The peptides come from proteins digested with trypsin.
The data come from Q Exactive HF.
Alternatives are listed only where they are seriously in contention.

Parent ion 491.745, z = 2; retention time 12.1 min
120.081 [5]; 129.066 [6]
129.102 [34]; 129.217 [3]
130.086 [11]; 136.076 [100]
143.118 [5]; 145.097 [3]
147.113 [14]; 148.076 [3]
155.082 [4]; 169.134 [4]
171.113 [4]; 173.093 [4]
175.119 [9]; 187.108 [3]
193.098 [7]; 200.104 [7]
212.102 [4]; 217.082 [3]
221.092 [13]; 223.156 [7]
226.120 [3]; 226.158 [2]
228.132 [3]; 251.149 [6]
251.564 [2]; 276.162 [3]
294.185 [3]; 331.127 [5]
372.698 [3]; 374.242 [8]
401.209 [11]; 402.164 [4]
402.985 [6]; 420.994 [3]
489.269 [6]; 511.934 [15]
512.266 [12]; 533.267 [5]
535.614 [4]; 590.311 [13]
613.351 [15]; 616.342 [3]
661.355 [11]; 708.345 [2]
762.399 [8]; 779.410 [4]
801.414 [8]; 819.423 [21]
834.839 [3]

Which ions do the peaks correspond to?
y1-H2O at 129.102, y1-NH3 at 130.086, immonium Y at 136.076, int. TA-CO at 145.097, y1 at 147.113, int. TA-H2O at 155.082, int. TA at 173.093, a2 at 193.098, int. TD at 217.082, b2 at 221.092, int. TDN at 331.127, y7-H2O++ at 372.698, y3 at 374.242, y8-H2O++ at 401.209, int. ATDN at 402.164, y4 at 489.269, y5 at 590.311, y6 at 661.355, y7 at 762.399, y8-H2O at 801.414, y8 at 819.423

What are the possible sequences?
YGTATDNIK
How sure: near certain
Not ruled out: nothing close

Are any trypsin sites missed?
It has none.

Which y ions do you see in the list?
y1, y3, y4, y5, y6, y7 and y8.

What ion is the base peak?
m/z 136.076 is identified as immonium Y, representing the immonium ion of tyrosine.